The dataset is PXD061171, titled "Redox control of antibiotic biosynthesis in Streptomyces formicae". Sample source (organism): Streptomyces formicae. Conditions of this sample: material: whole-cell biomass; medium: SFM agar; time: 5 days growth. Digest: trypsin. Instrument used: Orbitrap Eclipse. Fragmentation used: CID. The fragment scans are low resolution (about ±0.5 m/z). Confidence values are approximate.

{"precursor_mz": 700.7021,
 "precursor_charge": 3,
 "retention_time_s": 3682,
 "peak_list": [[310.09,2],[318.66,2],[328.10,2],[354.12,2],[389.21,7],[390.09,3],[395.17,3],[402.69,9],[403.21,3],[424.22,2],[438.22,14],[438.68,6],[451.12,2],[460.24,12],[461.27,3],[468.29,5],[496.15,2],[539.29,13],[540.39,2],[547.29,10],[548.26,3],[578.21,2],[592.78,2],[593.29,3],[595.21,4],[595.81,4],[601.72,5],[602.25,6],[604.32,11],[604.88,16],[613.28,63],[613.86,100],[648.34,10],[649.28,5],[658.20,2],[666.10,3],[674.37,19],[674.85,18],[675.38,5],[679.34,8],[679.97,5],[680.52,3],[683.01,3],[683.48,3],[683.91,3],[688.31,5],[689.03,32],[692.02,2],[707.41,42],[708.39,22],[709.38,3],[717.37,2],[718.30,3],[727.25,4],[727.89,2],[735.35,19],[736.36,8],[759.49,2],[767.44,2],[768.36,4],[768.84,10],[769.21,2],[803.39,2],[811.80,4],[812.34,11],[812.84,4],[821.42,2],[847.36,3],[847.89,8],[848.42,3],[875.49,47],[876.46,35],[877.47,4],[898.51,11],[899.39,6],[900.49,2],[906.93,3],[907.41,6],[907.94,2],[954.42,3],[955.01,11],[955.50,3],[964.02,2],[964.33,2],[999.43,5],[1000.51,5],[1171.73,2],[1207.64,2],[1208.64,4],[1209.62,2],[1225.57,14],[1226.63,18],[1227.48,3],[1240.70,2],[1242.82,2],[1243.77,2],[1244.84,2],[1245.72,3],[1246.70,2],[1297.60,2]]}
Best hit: (+304.21)-YAPAPAPETYSTSATLR
Match confidence: 0.99
Monoisotopic mass: 2099.0860 Da
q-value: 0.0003
Organism: Streptomyces formicae
Measured neutral mass: 2099.084 Da
Annotated peaks: 389.21 is y3 | 460.24 is y4 | 547.29 is y5 | 648.34 is y6 | 735.35 is y7 | 898.51 is y8 | 999.43 is y9 | 1225.57 is y11 | 613.28 is y11(2+) | 468.29 is b1 | 539.29 is b2 | 707.41 is b4 | 402.69 is b5(2+) | 875.49 is b6 | 438.22 is b6(2+) | 906.93 is b15(2+) | 604.32 is y11-18(2+) | 674.37 is b10-18(2+) | 768.84 is b12-18(2+) or b12-17(2+) | 812.34 is b13-18(2+) or b13-17(2+) | 847.89 is b14-18(2+) or b14-17(2+) | 461.27 is y4 iso1 | 540.39 is b2 iso1 | 548.26 is y5 iso1 | 649.28 is y6 iso1 | 708.39 is b4 iso1 | 736.36 is y7 iso1 | 899.39 is y8 iso1